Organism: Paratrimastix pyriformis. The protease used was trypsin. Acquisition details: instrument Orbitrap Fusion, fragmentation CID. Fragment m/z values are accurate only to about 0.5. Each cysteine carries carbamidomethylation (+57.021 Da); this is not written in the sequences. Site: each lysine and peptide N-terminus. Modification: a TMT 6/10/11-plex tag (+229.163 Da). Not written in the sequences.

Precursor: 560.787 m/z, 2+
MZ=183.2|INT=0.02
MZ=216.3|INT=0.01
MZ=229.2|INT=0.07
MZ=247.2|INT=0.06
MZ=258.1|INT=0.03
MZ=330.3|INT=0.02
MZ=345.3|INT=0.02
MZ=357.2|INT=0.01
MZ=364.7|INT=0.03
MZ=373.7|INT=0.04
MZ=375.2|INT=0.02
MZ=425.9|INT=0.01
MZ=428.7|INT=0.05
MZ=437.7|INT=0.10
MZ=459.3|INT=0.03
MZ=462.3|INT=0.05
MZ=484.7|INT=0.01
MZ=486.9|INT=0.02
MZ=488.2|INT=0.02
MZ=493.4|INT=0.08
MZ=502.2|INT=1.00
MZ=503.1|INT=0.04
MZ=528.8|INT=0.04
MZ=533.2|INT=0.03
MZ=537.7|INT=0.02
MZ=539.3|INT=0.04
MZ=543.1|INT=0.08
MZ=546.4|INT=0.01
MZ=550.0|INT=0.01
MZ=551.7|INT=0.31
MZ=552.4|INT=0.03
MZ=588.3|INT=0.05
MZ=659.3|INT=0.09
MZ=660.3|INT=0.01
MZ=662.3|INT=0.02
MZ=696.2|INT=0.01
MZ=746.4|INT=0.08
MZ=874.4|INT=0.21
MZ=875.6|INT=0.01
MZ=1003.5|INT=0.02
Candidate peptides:
1. GTAEASQEV	99%
Formula: C43[13C]4H78N11[15N]O19; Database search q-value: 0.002; Protein: Histone H2A (PAPYR_10303, A0ABQ8U8Z0); Residues: 181-189; Species: Paratrimastix pyriformis; Stretches of unproven order: G1-A3
Peak labels:
- 229.2: y2-H2O
- 247.2: y2
- 375.2: y3
- 459.3: b3
- 462.3: y4
- 533.2: y5
- 551.7: precursor-H2O++
- 588.3: b4
- 659.3: b5
- 660.3: b5 isotope
- 662.3: y6
- 746.4: b6
- 874.4: b7
- 875.6: b7 isotope
- 1003.5: b8